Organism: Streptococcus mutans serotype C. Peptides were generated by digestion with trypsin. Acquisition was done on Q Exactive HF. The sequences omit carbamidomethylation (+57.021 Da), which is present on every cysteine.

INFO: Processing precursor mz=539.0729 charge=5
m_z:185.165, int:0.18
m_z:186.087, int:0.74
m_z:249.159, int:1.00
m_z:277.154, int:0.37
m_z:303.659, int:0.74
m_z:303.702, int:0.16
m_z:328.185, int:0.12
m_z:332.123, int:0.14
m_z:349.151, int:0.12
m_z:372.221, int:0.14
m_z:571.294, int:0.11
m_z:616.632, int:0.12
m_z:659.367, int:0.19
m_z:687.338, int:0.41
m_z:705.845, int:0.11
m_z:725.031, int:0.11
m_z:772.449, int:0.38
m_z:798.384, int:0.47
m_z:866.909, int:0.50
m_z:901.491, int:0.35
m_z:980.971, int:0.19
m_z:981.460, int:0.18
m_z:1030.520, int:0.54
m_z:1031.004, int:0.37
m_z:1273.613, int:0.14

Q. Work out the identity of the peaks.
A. internal-GQ = 186.09, internal-YL-CO = 249.16, internal-YL = 277.15, internal-LVD = 328.19, internal-GQY = 349.15, y3 = 372.22, y9-NH3^2 = 571.29, y5 = 659.37, y17^3 = 687.34, y11^2 = 705.85, y18^3 = 725.03, y6 = 772.45, y13^2 = 798.38, y14^2 = 866.91, y7 = 901.49, y16^2 = 980.97, y8 = 1030.52, y10 = 1273.61

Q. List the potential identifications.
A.
- AVGQYLVDIHGQHDQEELMRPQK	99%

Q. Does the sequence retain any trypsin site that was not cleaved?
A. No, none.

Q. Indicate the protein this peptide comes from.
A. DNA repair protein RecN (recN, A0AAX1K0N0), residues 119 to 141.